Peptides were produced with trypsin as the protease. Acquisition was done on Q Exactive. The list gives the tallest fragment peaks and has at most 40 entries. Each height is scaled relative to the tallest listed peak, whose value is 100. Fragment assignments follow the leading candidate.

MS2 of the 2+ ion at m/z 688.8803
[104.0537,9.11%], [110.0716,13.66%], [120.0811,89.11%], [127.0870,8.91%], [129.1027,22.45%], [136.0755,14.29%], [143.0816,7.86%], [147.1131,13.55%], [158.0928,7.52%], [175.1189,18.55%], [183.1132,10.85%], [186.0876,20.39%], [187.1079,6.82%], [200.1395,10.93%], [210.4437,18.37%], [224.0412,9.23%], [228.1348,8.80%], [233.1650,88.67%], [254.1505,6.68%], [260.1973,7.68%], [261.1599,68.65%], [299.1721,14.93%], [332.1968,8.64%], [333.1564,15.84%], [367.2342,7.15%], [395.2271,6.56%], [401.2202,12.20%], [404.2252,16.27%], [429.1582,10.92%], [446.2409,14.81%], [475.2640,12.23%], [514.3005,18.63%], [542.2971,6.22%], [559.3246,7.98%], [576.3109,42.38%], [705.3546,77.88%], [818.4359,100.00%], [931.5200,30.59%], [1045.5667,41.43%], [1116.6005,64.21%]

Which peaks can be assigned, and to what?
| m/z | ion |
|---|---|
| 818.4359 | y8 |
| 120.0811 | imm(F) |
| 233.1650 | a2 |
| 705.3546 | y7 |
| 261.1599 | b2 |
| 1116.6005 | y11 |
| 576.3109 | y6 |
| 1045.5667 | y10 |
| 931.5200 | y9 |
| 186.0876 | internal AN |
| 175.1189 | y1 |
| 404.2252 | y4 |
| 333.1564 | internal FAN |
| 299.1721 | internal ANL |
| 446.2409 | b4 |
| 475.2640 | y5 |
| 200.1395 | internal NL-CO |
| 228.1348 | internal NL |
| 332.1968 | b3 |
| 559.3246 | b5 |
| 158.0928 | y1-NH3 |
| 542.2971 | b5-NH3 |

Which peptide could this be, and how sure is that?
LFANLLETAGATR
Assignment confidence: 99%

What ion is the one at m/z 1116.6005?
For m/z 1116.6005, the assignment is y11: the last 11 residues (ANLLETAGATR), charge 1+.

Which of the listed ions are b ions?
b2, b3, b4 and b5.

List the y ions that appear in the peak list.
y1, y4, y5, y6, y7, y8, y9, y10 and y11.